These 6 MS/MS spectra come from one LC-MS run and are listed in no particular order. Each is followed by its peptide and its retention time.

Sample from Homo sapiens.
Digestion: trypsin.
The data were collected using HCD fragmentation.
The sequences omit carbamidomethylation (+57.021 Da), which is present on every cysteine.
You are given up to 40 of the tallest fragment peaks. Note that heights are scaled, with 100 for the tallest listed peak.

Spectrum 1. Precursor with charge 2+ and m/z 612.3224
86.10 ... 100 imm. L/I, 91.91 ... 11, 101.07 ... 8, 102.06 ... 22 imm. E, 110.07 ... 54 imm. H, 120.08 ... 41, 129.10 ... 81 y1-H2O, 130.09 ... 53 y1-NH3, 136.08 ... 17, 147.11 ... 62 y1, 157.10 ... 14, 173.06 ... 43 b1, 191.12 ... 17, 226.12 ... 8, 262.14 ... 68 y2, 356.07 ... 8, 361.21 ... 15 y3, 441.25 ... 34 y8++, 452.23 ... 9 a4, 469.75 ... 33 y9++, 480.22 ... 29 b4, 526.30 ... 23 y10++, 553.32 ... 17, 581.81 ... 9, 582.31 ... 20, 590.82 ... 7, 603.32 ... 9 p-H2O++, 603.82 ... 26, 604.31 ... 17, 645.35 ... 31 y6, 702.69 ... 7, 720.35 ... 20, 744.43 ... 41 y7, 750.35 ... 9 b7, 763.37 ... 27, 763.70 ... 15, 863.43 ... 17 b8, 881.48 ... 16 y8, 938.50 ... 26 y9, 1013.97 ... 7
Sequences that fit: {"(+43.01)-ELGHVNGLVDK": "99%"}
RT: 48.6 min

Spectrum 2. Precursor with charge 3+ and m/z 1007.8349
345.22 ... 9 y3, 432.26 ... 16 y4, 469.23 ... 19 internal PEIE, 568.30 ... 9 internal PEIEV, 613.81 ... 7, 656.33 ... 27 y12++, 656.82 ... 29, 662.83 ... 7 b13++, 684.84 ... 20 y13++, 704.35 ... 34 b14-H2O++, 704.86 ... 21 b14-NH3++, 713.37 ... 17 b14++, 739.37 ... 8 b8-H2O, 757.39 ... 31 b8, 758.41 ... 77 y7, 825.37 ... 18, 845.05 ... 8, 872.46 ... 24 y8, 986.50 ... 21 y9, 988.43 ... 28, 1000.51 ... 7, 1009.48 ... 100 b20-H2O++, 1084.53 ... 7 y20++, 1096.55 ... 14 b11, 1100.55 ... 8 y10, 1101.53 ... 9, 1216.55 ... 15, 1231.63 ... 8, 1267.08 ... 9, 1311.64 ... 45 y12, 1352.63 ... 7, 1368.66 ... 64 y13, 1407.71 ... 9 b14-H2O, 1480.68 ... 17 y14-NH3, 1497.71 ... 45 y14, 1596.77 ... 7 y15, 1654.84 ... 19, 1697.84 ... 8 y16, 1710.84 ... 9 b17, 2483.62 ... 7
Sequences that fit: {"SPGSNSKVPEIEVTVEGPNNNNPQTSAVR": "99%"}
RT: 50.1 min

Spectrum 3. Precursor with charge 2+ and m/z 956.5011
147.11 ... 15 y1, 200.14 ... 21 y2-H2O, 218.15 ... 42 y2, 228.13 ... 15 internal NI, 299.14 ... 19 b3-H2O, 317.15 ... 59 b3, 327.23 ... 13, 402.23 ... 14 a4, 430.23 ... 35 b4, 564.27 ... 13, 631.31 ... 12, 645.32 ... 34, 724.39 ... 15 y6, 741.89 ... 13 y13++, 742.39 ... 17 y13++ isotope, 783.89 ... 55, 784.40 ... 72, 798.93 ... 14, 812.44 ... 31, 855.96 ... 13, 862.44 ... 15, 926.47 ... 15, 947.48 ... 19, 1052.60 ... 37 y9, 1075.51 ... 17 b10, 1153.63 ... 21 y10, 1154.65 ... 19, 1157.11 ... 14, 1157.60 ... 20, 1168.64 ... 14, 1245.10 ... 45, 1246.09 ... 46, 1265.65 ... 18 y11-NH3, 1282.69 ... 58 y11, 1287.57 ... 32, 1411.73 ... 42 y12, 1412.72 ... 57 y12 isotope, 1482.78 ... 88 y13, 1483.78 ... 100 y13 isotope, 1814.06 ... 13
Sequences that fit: {"TTNIAEETSKIETYIAK": "99%"}
RT: 62.8 min

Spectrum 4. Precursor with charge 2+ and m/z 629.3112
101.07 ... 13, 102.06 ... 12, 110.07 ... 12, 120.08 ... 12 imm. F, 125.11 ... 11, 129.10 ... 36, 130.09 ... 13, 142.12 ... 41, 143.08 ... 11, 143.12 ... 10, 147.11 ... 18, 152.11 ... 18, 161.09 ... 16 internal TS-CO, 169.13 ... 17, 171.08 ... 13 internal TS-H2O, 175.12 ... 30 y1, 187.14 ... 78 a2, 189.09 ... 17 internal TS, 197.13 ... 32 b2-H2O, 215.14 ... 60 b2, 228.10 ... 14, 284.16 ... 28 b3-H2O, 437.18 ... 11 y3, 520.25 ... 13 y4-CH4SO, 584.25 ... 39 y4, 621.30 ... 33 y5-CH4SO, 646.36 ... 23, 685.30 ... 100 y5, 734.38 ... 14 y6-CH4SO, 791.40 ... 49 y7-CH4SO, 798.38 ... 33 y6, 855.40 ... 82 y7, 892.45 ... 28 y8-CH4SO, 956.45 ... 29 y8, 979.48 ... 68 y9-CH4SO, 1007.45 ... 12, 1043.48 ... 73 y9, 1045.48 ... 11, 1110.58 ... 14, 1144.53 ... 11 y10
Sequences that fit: {"LTSTGLTFM(+15.99)DR": "99%"}
RT: 45.1 min

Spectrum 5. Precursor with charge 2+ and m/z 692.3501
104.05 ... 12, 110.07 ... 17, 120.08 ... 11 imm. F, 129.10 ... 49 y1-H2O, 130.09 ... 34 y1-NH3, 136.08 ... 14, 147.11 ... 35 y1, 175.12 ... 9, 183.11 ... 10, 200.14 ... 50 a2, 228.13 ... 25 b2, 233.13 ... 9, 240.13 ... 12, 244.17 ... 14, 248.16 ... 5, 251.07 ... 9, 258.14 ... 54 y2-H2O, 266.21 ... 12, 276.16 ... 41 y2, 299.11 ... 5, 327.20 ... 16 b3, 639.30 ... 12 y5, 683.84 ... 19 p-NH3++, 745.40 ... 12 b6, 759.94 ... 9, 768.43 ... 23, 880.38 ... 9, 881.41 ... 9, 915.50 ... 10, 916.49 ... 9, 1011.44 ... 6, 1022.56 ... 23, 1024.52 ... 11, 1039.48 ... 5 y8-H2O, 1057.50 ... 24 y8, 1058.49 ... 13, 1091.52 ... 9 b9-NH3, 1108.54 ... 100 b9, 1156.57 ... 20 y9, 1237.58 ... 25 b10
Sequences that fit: {"NLVFRDFTDEK": "99%"}
RT: 51.8 min

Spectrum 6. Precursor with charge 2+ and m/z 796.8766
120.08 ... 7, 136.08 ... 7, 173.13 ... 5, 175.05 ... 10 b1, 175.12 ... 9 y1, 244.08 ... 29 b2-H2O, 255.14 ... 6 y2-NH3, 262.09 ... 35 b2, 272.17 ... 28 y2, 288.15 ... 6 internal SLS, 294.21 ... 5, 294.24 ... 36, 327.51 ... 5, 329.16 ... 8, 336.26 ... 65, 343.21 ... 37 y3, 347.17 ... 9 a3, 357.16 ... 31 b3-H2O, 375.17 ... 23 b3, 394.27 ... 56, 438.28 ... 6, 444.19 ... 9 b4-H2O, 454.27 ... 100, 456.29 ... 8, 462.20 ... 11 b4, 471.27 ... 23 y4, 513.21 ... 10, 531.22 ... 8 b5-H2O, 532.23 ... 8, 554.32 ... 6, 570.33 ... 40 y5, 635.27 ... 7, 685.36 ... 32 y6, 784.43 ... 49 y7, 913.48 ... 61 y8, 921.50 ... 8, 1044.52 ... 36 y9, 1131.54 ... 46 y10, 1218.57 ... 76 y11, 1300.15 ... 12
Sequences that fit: {"(+43.01)-MSLSSMEVDVQAPR": "99%"}
RT: 70.9 min